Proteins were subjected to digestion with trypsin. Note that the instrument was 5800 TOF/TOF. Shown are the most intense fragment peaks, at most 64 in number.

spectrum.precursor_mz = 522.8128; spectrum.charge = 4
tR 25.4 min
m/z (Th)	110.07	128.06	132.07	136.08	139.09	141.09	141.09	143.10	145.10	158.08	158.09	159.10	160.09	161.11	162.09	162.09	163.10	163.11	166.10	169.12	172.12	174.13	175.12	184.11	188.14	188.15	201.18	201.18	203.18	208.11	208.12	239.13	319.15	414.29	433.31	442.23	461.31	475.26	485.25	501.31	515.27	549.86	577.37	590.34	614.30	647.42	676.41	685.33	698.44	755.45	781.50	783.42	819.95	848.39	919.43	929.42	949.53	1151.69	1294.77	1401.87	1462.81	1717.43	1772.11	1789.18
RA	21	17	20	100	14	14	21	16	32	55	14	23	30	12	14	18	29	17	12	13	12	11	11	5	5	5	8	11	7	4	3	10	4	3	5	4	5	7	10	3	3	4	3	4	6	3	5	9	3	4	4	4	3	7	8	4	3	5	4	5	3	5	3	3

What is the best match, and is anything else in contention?
(+304.21)-K(+304.21)K(+304.21)AYAEFYR
Estimated confidence: 0.99

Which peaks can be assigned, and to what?
175.12 [y(1)] | 485.25 [y(3)] | 614.30 [y(4)] | 685.33 [y(5)] | 848.39 [y(6)] | 919.43 [y(7)] | 414.29 [b(3)+++] | 158.09 [y(1)-NH3] | 136.08 [Y immonium]

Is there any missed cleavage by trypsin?
After K1 and K2; 2 in total.

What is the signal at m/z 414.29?
m/z 414.29 is labelled b(3)+++, which refers to the first 3 residues (KKA), charge 3+.